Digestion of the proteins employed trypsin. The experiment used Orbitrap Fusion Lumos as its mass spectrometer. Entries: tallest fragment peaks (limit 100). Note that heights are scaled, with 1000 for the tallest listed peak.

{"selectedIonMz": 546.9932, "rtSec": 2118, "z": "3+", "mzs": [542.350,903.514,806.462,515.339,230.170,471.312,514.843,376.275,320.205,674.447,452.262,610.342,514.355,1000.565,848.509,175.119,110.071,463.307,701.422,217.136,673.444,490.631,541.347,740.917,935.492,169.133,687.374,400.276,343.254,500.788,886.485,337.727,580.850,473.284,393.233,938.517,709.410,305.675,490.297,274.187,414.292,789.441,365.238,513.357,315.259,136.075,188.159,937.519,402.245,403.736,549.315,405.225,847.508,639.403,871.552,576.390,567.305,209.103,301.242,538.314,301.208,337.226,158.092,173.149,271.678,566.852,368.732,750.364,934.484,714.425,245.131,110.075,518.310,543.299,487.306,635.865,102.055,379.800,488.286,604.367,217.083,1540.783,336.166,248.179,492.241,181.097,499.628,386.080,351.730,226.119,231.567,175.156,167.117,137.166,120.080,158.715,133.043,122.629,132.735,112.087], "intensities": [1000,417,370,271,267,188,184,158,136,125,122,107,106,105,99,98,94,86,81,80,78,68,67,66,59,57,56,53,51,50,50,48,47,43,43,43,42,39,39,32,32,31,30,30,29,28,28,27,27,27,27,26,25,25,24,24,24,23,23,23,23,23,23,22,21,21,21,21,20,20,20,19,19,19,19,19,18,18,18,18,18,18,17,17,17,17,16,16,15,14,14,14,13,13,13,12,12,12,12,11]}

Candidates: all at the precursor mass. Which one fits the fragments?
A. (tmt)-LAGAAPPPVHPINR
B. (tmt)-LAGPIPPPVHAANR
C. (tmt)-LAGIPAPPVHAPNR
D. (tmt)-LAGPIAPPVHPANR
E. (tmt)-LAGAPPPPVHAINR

Candidate E.

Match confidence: 99%
Assigned peaks: 175.119: y1 +R; 402.245: y3 +IN; 473.284: y4 +A; 610.342: y5 +H; 305.675: y5 2+; 709.410: y6 +V; 806.462: y7 +P; 403.736: y7 2+; 903.514: y8 +P; 452.262: y8 2+; 1000.565: y9 +P; 500.788: y9 2+; 549.315: y10 2+ +P; 343.254: b1 +(tmt)-L; 414.292: b2 +A; 471.312: b3 +G; 542.350: b4 +A; 639.403: b5 +P; 158.092: y1-NH3; 789.441: y7-NH3; 886.485: y8-NH3; 315.259: a1; 514.355: a4; 209.103: int HA; 226.119: int GAP; 405.225: int PVHA; 488.286: int PPPPV; 518.310: int PVHAI; 110.071: immonium H; 112.087: immonium R-NH3; 230.170: whole tag